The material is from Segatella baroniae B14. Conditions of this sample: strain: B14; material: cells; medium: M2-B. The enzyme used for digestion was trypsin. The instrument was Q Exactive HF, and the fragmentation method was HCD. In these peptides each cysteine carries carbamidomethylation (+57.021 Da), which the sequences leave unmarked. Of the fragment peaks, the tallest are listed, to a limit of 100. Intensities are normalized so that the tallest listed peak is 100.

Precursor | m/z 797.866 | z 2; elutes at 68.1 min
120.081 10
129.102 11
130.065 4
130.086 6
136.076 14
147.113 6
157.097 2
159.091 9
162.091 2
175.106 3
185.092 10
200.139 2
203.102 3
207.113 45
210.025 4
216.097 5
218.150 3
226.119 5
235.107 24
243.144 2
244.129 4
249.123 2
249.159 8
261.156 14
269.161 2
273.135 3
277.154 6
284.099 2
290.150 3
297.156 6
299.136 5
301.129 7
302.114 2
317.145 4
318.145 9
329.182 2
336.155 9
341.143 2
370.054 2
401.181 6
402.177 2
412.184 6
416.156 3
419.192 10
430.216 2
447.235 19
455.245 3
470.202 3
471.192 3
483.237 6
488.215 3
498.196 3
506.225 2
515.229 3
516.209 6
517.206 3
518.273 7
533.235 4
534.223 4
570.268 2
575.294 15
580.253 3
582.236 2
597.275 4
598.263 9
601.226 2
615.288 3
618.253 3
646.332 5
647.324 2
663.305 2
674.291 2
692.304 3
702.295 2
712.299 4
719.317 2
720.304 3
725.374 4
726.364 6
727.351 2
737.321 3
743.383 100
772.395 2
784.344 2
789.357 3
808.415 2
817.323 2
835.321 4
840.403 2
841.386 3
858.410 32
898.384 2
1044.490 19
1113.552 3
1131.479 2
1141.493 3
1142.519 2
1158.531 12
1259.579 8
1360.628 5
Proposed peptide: SFTTNWDPAGAWNK
Estimated confidence: high
Mods: none
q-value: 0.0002
Organism: Segatella baroniae
Residues the ladder does not order: S1-F2
Fragment assignments: 120.081 imm(F), 129.102 y1-H2O, 130.086 y1-NH3, 147.113 y1, 159.091 imm(W), 175.106 int(TT-CO), 185.092 int(TT-H2O), 203.102 int(TT), 207.113 a2, 216.097 int(TN), 226.119 int(PAG), 235.107 b2, 243.144 y2-H2O, 244.129 y2-NH3, 249.123 int(FT), 261.156 y2, 273.135 int(NW-CO), 297.156 int(PAGA), 299.136 int(TTN-H2O), 301.129 int(NW), 302.114 int(WD), 317.145 int(TTN), 318.145 b3-H2O, 336.155 b3, 341.143 int(DPAG), 402.177 int(TNW), 416.156 int(NWD), 419.192 b4-H2O, 447.235 y3, 470.202 int(WDPA), 483.237 int(PAGAW), 517.206 int(TNWD), 518.273 y4, 533.235 b5-H2O, 534.223 b5-NH3, 575.294 y5, 597.275 int(PAGAWN), 646.332 y6, 719.317 b6-H2O, 720.304 b6-NH3, 726.364 y7-NH3, 737.321 b6, 743.383 y7, 789.357 precursor-NH3^2, 835.321 b7-NH3, 840.403 y8-H2O, 841.386 y8-NH3, 858.410 y8, 1044.490 y9, 1131.479 b11-NH3, 1158.531 y10, 1259.579 y11, 1360.628 y12